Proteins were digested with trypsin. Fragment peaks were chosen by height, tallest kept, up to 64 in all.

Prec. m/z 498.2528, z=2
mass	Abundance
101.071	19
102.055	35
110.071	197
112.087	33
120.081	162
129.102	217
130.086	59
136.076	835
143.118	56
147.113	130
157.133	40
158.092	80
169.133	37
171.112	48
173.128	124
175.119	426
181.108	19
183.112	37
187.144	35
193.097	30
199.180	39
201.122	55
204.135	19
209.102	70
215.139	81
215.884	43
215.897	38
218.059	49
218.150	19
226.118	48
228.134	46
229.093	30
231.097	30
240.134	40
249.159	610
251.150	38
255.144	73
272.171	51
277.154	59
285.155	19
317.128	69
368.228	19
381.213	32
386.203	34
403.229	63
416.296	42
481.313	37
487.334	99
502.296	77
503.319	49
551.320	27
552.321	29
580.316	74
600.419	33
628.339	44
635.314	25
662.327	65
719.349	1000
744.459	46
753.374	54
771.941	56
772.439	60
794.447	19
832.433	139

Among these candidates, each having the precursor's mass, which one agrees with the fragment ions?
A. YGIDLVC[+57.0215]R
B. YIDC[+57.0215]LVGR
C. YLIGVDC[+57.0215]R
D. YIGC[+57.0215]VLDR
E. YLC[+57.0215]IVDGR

Answer: D

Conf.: high, 99%
Peak annotations:
112.087 R-NH3 immonium
136.076 Y immonium
143.118 internal IG-CO
158.092 y1-NH3
171.112 internal IG
175.119 y1
218.059 internal GC[+57.0215]
249.159 a2
277.154 b2
317.128 internal GC[+57.0215]V
386.203 y3-NH3
403.229 y3
502.296 y4
662.327 y5
719.349 y6
832.433 y7